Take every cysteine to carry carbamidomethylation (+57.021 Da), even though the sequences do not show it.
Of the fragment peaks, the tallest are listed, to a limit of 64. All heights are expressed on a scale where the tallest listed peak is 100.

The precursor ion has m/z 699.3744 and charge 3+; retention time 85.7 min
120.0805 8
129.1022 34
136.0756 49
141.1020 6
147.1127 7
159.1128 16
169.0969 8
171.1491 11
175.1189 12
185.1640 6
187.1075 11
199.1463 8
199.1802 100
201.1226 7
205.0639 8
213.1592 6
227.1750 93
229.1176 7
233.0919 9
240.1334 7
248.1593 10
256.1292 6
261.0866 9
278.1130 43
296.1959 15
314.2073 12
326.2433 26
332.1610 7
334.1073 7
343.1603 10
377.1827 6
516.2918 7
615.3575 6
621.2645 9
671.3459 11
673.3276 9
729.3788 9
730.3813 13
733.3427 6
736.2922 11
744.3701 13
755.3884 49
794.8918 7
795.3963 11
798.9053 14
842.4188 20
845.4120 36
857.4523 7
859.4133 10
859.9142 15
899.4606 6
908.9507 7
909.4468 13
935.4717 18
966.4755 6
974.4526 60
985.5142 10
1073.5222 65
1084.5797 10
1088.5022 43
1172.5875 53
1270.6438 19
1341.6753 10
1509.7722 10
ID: LLSVSSPAAGEVQIHEMVTK (prob. 65%) or LISVSSPAAGEVQIHEMVTK (prob. 30%)
The sequence fits with Ile and with Leu.
Ions assigned (top candidate): 129.1022 [y1-H2O+]; 147.1127 [y1+]; 199.1802 [a2+]; 227.1750 [b2+]; 240.1334 [internal PAA]; 248.1593 [y2+]; 256.1292 [internal SPA]; 296.1959 [b3-H2O+]; 314.2073 [b3+]; 332.1610 [internal MVT]; 343.1603 [internal SSPA]; 671.3459 [y12++]; 744.3701 [y6+]; 755.3884 [y14++]; 798.9053 [y15++]; 842.4188 [y16++]; 857.4523 [y7+]; 935.4717 [y18++]; 985.5142 [y8+]; 1084.5797 [y9+]; 1270.6438 [y11+]; 1341.6753 [y12+]; 1509.7722 [y14+]
Probably co-isolated: ILVVEDDVNLNR (2+), giving 175.1189 [y1+]; 326.2433 [b3+]; 516.2918 [y4+]; 615.3575 [y5+]; 730.3813 [y6+]; 845.4120 [y7+]; 974.4526 [y8+]; 1073.5222 [y9+]; 1172.5875 [y10+]

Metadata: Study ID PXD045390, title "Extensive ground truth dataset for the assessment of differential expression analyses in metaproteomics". Proteolytic enzyme: trypsin. Spectra were acquired by HCD fragmentation; the instrument was Orbitrap Exploris 480.